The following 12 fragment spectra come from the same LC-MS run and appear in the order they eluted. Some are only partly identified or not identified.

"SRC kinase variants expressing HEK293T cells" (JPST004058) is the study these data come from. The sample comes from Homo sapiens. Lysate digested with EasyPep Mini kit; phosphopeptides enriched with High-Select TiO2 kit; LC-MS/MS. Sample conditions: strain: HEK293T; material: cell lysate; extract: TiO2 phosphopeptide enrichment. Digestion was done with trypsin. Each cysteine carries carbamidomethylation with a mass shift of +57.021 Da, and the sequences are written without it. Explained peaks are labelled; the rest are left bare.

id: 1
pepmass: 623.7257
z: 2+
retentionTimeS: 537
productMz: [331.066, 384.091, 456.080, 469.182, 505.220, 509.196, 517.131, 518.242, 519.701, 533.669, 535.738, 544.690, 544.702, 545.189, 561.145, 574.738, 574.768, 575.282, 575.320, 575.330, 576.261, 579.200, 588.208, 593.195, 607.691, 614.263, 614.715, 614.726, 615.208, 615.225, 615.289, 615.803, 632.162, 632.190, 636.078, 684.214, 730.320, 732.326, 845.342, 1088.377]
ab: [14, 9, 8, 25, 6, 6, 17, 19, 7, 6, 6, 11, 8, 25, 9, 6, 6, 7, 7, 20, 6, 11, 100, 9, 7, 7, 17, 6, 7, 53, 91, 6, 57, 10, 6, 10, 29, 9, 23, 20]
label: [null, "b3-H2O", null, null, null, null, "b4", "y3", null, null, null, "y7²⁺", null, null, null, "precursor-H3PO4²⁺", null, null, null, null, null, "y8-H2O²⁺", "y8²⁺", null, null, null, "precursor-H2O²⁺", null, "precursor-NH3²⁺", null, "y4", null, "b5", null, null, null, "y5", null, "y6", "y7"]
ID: ASY(+79.97)DDPY(+79.97)KK (prob. 99%)
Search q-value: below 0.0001
Neutral mass: 1245.437 Da

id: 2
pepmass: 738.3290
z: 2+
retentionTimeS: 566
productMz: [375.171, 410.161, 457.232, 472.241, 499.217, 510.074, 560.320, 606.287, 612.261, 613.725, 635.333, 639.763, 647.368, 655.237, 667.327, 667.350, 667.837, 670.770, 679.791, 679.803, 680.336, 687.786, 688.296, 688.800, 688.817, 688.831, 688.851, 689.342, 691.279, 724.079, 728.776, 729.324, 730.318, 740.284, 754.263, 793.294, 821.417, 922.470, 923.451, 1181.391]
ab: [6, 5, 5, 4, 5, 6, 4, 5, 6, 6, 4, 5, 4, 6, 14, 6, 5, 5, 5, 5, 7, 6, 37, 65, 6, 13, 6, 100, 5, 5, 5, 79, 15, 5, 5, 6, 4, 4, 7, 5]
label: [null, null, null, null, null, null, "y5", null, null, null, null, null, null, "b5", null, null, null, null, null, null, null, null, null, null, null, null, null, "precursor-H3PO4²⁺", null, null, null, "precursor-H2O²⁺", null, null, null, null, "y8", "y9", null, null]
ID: ERTS(+79.97)TSSSSVQAR (prob. 55%); else ERT(+79.97)STSSSSVQAR (prob. 20%); else ERTST(+79.97)SSSSVQAR (prob. 5%); else something else (prob. 20%)
Too few site-determining ions to place the modification firmly.
Neutral mass: 1474.643 Da

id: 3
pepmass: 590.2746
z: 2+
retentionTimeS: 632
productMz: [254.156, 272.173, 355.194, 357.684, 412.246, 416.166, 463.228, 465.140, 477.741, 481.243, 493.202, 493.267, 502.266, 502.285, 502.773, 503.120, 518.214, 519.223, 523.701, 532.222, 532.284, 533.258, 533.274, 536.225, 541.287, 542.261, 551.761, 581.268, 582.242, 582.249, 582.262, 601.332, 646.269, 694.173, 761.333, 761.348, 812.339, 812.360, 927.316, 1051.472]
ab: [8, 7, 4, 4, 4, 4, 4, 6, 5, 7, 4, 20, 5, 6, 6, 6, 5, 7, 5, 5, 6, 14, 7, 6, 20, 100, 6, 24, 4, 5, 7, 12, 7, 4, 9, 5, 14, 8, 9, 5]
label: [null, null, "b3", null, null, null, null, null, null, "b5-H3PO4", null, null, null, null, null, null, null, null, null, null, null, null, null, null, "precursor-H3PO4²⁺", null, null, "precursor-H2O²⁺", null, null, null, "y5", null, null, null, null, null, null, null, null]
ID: KPEGS(+79.97)PVTER (prob. 60%); else something else (prob. 40%)
Neutral mass: 1178.535 Da

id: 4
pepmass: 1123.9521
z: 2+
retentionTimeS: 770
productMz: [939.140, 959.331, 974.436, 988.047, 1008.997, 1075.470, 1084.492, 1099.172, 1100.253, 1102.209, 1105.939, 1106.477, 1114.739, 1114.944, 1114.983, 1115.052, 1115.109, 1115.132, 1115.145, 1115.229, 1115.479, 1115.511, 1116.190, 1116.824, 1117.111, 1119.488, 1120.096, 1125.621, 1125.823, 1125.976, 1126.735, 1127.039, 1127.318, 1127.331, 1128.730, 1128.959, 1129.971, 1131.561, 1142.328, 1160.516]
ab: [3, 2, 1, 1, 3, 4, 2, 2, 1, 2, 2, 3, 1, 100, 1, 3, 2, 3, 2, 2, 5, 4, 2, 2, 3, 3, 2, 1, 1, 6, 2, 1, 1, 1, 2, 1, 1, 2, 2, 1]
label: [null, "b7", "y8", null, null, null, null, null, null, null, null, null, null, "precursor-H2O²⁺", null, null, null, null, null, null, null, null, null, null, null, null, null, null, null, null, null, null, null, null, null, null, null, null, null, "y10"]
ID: ETY(+79.97)VEQEQGENANDRNDR (prob. 55%); else ET(+79.97)YVEQEQGENANDRNDR (prob. 5%); else something else (prob. 40%)
Too few site-determining ions to place the modification firmly.
Neutral mass: 2245.890 Da

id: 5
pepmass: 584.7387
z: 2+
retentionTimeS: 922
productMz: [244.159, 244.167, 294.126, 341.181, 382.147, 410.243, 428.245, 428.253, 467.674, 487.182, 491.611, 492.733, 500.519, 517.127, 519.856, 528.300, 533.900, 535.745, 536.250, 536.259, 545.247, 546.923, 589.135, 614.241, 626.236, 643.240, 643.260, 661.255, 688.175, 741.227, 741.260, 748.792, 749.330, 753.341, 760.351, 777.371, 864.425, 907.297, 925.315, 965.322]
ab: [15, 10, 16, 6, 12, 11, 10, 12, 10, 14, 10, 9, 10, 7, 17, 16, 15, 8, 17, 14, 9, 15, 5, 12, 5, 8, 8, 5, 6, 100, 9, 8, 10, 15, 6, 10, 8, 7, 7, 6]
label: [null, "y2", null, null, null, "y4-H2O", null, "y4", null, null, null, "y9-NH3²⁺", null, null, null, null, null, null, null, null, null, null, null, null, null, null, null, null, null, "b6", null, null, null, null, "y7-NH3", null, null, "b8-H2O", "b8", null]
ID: S(+79.97)HSFSDPSPK (prob. 80%); else SHS(+79.97)FSDPSPK (prob. 10%)
Too few site-determining ions to place the modification firmly.
Neutral mass: 1167.463 Da

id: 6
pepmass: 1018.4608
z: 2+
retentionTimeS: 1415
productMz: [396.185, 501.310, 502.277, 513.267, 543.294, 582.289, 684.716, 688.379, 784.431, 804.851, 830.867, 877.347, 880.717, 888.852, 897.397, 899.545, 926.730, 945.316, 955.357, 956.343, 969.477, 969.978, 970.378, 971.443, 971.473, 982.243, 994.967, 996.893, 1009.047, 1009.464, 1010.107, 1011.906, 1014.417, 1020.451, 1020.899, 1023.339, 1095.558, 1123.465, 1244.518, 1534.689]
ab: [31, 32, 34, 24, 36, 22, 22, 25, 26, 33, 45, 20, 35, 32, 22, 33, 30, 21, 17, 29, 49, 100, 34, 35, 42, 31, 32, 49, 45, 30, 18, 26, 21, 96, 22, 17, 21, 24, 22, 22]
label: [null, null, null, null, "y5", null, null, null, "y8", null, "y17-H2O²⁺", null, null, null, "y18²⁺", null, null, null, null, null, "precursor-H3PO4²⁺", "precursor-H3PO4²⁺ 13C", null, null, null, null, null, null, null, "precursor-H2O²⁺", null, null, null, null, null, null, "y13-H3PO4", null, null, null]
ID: LEDEEARGS(+79.97)GGAGALPEAAR (prob. 60%); else something else (prob. 40%)
Neutral mass: 2034.907 Da

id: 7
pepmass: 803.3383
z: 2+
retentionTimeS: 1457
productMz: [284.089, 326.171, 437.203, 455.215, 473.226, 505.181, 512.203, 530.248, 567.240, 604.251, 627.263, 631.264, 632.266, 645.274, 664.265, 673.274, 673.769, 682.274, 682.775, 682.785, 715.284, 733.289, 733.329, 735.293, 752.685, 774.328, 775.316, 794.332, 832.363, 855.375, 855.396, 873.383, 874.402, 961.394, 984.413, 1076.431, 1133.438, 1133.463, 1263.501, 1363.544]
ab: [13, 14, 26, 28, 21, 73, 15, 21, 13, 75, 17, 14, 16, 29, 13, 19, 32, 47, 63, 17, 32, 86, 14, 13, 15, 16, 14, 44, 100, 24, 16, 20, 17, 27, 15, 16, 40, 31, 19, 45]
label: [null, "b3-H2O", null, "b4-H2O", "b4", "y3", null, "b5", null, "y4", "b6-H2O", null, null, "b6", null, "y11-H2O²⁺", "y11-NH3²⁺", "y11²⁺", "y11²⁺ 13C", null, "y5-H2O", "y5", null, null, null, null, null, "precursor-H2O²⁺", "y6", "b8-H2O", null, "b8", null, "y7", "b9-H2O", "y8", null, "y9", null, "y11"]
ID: EITEGDEVEVY(+79.97)SR (prob. 99%)
Neutral mass: 1604.662 Da

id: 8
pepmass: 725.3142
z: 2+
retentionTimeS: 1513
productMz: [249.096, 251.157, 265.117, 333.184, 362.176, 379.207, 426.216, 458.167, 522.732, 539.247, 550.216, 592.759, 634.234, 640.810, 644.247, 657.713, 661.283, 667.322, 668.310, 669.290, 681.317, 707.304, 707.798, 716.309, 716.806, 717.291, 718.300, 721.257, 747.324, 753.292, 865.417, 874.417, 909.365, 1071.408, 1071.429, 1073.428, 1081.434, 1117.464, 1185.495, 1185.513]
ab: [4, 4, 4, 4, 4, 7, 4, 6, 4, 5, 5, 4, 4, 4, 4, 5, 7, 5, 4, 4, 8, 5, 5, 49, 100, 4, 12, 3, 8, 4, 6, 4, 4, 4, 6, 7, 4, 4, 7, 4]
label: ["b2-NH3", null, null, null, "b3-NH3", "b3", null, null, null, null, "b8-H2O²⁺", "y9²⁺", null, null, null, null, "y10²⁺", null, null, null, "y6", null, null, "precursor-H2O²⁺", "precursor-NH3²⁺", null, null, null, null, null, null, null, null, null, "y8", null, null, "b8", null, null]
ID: QHLFY(+79.97)GQYEGK (prob. 90%); else QHLFYGQY(+79.97)EGK (prob. 5%)
Too few site-determining ions to place the modification firmly.
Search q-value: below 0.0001
Neutral mass: 1448.614 Da

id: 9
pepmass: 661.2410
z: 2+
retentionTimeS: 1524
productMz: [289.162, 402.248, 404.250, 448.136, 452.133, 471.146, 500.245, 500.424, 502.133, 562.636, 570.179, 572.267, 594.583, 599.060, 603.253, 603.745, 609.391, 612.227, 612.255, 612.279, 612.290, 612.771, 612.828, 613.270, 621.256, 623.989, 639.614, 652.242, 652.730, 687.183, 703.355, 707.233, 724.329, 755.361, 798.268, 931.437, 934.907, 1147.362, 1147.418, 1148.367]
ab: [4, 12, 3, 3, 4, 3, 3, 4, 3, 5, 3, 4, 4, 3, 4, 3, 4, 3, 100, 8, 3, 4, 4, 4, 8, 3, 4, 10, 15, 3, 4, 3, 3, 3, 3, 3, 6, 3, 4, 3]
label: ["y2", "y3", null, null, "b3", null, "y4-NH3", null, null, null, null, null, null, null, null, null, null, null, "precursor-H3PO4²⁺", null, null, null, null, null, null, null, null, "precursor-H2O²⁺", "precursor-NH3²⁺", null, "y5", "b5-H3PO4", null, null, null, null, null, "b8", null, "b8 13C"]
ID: HAY(+79.97)S(+79.97)WDINR (prob. 99%)
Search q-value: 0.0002
Neutral mass: 1320.467 Da

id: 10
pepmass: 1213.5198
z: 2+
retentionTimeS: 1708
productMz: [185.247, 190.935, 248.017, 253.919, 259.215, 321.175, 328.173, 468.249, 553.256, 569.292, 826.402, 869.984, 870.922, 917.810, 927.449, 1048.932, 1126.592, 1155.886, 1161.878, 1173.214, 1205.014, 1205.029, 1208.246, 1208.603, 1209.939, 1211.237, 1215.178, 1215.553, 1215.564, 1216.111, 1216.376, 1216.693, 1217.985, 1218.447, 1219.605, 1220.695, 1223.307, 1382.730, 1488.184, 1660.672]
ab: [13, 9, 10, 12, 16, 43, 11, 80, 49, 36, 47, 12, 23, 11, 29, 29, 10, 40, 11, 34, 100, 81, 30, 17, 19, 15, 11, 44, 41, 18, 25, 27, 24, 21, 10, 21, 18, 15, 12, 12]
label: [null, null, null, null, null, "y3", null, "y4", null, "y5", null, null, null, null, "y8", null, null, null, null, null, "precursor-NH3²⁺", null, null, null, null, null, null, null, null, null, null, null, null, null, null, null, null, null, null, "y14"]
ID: HGDEIITSTTSNY(+79.97)ETQTFSSK (prob. 70%); else HGDEIITSTTS(+79.97)NYETQTFSSK (prob. 10%); else something else (prob. 20%)
Too few site-determining ions to place the modification firmly.
Neutral mass: 2425.025 Da

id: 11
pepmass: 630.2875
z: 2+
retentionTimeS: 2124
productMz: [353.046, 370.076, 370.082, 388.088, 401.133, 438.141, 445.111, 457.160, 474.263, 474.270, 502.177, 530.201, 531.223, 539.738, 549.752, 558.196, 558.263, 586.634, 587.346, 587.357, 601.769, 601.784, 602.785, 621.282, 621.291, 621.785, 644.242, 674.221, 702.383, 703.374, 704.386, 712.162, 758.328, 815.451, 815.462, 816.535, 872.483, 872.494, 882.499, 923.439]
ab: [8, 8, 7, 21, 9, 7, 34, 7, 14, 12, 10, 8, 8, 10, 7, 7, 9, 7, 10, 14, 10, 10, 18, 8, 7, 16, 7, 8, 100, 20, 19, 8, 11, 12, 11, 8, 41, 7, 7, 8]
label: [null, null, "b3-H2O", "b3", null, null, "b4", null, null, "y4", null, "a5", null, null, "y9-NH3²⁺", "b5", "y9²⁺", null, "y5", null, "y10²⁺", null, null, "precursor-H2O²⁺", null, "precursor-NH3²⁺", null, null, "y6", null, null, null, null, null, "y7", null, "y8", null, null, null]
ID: GSY(+79.97)GLDLEAVR (prob. 99%)
Neutral mass: 1258.560 Da

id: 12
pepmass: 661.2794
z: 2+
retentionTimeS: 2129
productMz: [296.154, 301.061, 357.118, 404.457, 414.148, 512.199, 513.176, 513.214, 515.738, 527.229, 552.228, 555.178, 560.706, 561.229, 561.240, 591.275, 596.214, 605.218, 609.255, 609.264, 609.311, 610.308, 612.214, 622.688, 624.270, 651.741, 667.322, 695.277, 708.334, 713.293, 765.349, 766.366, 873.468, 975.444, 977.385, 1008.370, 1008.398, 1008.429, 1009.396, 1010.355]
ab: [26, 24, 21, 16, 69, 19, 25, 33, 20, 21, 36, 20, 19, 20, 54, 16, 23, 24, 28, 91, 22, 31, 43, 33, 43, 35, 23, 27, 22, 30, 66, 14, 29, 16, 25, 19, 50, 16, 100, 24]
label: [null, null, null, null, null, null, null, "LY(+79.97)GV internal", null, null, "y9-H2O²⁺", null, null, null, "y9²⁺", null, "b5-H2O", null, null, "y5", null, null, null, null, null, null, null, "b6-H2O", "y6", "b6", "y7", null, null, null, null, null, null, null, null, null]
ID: EALY(+79.97)GVFDGDR (prob. 99%)
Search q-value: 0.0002
Neutral mass: 1320.544 Da